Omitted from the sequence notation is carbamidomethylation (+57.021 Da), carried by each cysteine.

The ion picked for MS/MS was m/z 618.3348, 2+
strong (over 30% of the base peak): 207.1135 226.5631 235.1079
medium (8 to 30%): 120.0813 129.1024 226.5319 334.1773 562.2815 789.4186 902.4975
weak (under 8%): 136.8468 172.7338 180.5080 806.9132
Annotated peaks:
y5 562.2815
y7 789.4186
y8 902.4975
b2 235.1079
b3 334.1773
y1-H2O 129.1024
a2 207.1135
Imm-F 120.0813
Best hit: SFVINLTEQGK
Probability correct: 90%
Modified residues: none
Calculated monoisotopic mass: 1234.6558 Da
Error: -0.6 ppm
Explained intensity: 51%
Bonds covered: 4 of 10
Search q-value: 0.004
Observed mass: 1234.655 Da

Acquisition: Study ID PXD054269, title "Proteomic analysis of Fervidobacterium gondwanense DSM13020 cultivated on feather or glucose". Organism(s): Fervidobacterium gondwanense DSM 13020. Conditions of this sample: strain: DSM 13020; genome: CP126501. Protease used: trypsin. Instrument used: Orbitrap Exploris 480.